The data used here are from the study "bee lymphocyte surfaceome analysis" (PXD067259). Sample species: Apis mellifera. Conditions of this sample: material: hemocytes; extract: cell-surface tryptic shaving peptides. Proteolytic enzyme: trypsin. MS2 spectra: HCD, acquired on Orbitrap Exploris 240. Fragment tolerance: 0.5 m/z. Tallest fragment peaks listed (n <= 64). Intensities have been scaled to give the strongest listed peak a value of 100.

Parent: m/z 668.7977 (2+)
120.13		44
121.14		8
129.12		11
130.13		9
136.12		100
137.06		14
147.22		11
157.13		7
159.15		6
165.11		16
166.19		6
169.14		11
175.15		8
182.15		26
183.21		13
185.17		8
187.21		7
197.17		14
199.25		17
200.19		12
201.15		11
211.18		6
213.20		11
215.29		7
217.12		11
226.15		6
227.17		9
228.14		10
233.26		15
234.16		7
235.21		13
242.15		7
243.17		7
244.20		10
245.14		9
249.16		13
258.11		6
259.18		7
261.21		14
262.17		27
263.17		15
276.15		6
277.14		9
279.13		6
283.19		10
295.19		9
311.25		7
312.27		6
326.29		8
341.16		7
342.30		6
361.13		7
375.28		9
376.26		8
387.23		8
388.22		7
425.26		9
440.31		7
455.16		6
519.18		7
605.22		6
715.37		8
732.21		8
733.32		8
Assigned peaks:
* 182.15 = y(1) +Y
* 295.19 = y(2) +L
* 605.22 = y(4) +M[Oxidation]Y
* 733.32 = y(5) +Q
* 262.17 = b(2) +FN
* 361.13 = b(3) +V
* 732.21 = b(6) +NEQ
* 277.14 = y(2)-H2O
* 440.31 = y(3)-H2O
* 244.20 = b(2)-H2O
* 715.37 = b(6)-NH3 or y(5)-H2O
* 136.12 = Y immonium
Possible identities:
- FNVNEQM[Oxidation]YLY (near certain, 99%)
Elemental formula: C61H85N13O19S; Monoisotopic mass: 1335.5805 Da; Bonds covered: 6 of 9; Protein: Hexamerin 70b (Hex70b, Q6J4Q1); Protein's organism: Apis mellifera; Measured neutral mass: 1335.581 Da